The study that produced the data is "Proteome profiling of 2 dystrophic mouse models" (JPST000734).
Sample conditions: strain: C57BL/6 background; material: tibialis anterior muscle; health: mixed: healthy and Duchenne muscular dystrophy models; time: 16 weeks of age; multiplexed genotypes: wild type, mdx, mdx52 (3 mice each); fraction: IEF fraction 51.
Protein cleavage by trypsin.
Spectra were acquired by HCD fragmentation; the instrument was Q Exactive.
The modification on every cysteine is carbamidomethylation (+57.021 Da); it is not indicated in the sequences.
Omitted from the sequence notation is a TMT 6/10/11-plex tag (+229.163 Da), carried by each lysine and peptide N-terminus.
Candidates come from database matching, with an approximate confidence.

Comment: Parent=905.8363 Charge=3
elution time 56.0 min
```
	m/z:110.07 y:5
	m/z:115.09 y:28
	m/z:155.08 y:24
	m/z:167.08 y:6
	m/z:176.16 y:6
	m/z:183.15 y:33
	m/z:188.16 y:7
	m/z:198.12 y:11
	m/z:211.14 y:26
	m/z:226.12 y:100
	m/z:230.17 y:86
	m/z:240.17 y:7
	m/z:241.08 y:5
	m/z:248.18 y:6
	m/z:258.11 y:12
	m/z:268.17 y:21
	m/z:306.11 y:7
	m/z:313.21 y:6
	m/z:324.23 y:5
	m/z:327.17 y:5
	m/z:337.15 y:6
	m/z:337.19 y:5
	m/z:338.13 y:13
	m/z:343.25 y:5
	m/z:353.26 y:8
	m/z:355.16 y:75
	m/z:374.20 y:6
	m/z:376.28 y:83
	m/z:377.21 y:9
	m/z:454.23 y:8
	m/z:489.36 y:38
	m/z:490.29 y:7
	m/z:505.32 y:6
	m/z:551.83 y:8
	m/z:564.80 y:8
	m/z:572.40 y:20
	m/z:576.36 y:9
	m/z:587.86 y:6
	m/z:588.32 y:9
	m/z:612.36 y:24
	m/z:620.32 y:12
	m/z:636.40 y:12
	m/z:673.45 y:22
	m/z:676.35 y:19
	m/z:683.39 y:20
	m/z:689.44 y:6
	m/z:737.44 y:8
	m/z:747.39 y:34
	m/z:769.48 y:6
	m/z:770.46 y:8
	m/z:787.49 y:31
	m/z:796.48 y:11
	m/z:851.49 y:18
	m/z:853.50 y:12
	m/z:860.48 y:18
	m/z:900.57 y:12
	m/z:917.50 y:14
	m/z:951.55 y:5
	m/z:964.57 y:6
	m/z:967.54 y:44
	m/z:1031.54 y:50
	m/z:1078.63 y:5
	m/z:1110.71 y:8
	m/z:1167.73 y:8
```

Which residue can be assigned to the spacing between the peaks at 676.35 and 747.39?
The peaks are 71.04 apart, matching alanine (A) with residue mass 71.04.

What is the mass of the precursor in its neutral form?
M = (m/z − 1.00728) × 3 = 2714.487 Da.

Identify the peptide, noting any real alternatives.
{"M[Oxidation]LGEALGNPQEVGPLLNTM[Oxidation]IK": "near certain, 99%"}

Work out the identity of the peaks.
230.17 (tag ion); 376.28 (y1); 355.16 (internal-PQE); 1031.54 (b8); 967.54 (b8-CH4SO); 489.36 (y2); 747.39 (b5); 787.49 (y5-CH4SO); 612.36 (b4-CH4SO); 673.45 (y4-CH4SO); 268.17 (internal-GPL); 572.40 (y3-CH4SO); 683.39 (b5-CH4SO); 676.35 (b4); 851.49 (y5); 860.48 (b6); 917.50 (b7); 636.40 (y3); 853.50 (b7-CH4SO); 258.11 (internal-GEA); 900.57 (y6-CH4SO); 796.48 (b6-CH4SO); 377.21 (b1); 737.44 (y4); 454.23 (internal-PQEV); 1167.73 (y9-CH4SO); 1110.71 (y8-CH4SO); 490.29 (b2); 337.15 (internal-PQE-H2O); 587.86 (y8²⁺); 964.57 (y6); 324.23 (internal-PLL)

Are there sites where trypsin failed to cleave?
The peptide contains none.

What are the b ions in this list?
b1, b2, b4, b5, b6, b7 and b8.